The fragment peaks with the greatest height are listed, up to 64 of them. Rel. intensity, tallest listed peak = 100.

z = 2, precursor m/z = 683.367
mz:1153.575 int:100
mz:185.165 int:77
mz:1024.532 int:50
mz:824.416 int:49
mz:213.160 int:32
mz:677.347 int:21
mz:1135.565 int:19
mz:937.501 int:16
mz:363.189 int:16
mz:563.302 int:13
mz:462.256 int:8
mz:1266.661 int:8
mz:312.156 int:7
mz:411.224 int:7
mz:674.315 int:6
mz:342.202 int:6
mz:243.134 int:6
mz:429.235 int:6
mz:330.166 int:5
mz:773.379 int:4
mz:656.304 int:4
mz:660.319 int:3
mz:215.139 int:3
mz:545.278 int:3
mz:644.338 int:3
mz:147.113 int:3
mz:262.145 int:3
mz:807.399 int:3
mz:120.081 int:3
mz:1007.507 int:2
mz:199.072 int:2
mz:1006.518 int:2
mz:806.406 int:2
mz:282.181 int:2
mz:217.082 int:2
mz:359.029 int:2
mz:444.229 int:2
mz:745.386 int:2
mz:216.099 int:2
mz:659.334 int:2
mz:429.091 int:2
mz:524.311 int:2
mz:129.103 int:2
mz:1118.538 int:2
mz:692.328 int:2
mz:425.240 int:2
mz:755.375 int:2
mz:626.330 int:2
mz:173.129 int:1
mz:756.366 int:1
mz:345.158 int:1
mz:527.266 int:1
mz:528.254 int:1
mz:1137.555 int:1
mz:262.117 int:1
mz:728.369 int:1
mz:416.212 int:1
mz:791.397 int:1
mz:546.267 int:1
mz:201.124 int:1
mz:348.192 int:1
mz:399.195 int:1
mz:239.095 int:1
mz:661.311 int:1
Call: VIESLFNTVTDK
Reliability: 0.99
PTMs: none; Organism: Trichoplusia ni; Observed mass: 1364.719 Da; Residues whose order the peaks leave open: T10-D11
Peak labels: 120.081 imm F, 129.103 y1-H2O, 147.113 y1, 173.129 int. SL-CO, 185.165 a2, 199.072 int. ES-H2O, 201.124 int. SL, 213.160 b2, 215.139 int. IE-CO, 216.099 int. NT, 217.082 int. ES, 243.134 int. IE, 262.117 int. FN, 312.156 int. IES-H2O, 330.166 int. IES, 342.202 b3, 348.192 int. SLF, 363.189 y3, 411.224 b4-H2O, 416.212 int. NTVT, 429.235 b4, 462.256 y4, 524.311 b5-H2O, 563.302 y5, 659.334 y6-H2O, 660.319 y6-NH3, 677.347 y6, 806.406 y7-H2O, 824.416 y7, 937.501 y8, 1006.518 y9-H2O, 1007.507 y9-NH3, 1024.532 y9, 1135.565 y10-H2O, 1153.575 y10, 1266.661 y11

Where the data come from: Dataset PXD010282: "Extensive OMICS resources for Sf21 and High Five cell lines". Organisms in this study: Spodoptera frugiperda and Trichoplusia ni. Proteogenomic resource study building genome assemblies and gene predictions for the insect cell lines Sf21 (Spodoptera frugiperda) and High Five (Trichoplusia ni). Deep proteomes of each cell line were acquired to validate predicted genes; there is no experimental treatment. Experimental condition: strain: High Five; material: cells; extract: tryptic peptides, high pH reversed-phase prefractionated; method: MaxQuant Andromeda peak list, HCD FTMS. Proteins were subjected to digestion with trypsin. These are deconvoluted peaks, so an ion of higher charge, the precursor included, can appear at its 1+ m/z.